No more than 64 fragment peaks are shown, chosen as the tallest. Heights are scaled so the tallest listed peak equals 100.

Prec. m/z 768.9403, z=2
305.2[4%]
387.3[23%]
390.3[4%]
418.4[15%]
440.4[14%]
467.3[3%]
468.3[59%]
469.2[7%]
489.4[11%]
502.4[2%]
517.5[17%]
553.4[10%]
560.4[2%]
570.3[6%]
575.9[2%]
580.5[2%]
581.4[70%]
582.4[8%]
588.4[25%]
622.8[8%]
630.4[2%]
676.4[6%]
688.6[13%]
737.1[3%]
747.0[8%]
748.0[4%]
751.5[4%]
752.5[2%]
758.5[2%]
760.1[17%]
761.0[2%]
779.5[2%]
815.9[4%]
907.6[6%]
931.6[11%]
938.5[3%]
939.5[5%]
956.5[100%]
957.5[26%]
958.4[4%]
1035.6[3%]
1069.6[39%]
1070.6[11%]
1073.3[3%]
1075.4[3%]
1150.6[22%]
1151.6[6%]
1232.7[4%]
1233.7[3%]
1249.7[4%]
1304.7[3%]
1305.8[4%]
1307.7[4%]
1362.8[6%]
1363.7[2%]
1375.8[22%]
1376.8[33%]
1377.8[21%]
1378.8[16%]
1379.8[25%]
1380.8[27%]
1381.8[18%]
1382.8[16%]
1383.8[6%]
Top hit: [TMTpro]-YIPTQQDVLR
Probability: 0.50
Runners-up: [TMTpro]-YLPTQQDVLR, probability 0.50
The I/L forms fit the peaks equally well.
Measured neutral mass: 1535.866 Da
Explained peaks (first sequence):
y3: 387.3
y4: 502.4
y5: 630.4
y6: 758.5
y8: 956.5
y9: 1069.6
b1: 468.3
b2: 581.4
b4: 779.5
b5: 907.6
b6: 1035.6
b7: 1150.6
b8: 1249.7
b9: 1362.8
y8-H2O: 938.5
y8-NH3: 939.5
b8-NH3: 1232.7
a1: 440.4
a2: 553.4
a4: 751.5
p-H2O++: 760.1
b1 isotope: 469.2
b2 isotope: 582.4
y8 isotope: 957.5
y9 isotope: 1070.6
b7 isotope: 1151.6
b8-NH3 isotope: 1233.7
b9 isotope: 1363.7

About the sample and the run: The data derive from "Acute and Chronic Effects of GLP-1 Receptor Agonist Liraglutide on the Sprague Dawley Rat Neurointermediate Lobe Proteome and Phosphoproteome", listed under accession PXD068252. Taxonomy: Rattus norvegicus. The sample: material: neurointermediate lobe of pituitary; strain: Sprague Dawley; fraction: 10. The protease here was trypsin. Instrument: Orbitrap Fusion Lumos, CID. Fragment tolerance: 0.5 m/z.